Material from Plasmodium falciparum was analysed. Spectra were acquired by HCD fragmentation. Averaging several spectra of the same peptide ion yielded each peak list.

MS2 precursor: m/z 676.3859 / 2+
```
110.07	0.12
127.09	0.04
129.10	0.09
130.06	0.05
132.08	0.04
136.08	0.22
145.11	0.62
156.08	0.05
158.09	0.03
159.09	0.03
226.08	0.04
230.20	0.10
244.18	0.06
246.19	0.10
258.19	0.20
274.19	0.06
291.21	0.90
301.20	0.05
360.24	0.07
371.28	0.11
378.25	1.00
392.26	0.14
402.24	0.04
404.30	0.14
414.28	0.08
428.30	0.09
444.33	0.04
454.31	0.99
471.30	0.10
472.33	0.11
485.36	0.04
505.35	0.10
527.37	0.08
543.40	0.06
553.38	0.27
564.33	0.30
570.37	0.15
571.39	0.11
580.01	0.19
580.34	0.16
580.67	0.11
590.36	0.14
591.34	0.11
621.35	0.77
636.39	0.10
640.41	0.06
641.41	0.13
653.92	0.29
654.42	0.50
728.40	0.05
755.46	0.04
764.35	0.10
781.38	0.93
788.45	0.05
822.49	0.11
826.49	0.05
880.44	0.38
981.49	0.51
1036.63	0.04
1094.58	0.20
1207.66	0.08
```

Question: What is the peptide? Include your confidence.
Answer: (itraq4)-IITVC(cam)GWSK(itraq4), 99%

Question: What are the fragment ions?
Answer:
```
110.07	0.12 none
127.09	0.04 none
129.10	0.09 none
130.06	0.05 none
132.08	0.04 none
136.08	0.22 none
145.11	0.62 cleaved tag
156.08	0.05 none
158.09	0.03 none
159.09	0.03 imm. W
226.08	0.04 none
230.20	0.10 a1
244.18	0.06 none
246.19	0.10 none
258.19	0.20 b1
274.19	0.06 y1-NH3
291.21	0.90 y1
301.20	0.05 none
360.24	0.07 y2-H2O
371.28	0.11 b2
378.25	1.00 y2
392.26	0.14 none
402.24	0.04 none
404.30	0.14 none
414.28	0.08 none
428.30	0.09 none
444.33	0.04 a3
454.31	0.99 b3-H2O
471.30	0.10 none
472.33	0.11 b3
485.36	0.04 none
505.35	0.10 none
527.37	0.08 none
543.40	0.06 none
553.38	0.27 b4-H2O
564.33	0.30 y3
570.37	0.15 none
571.39	0.11 none
580.01	0.19 none
580.34	0.16 none
580.67	0.11 none
590.36	0.14 none
591.34	0.11 none
621.35	0.77 y4
636.39	0.10 none
640.41	0.06 none
641.41	0.13 none
653.92	0.29 none
654.42	0.50 none
728.40	0.05 none
755.46	0.04 none
764.35	0.10 y5-NH3
781.38	0.93 y5
788.45	0.05 b6
822.49	0.11 none
826.49	0.05 none
880.44	0.38 y6
981.49	0.51 y7
1036.63	0.04 none
1094.58	0.20 y8
1207.66	0.08 none
```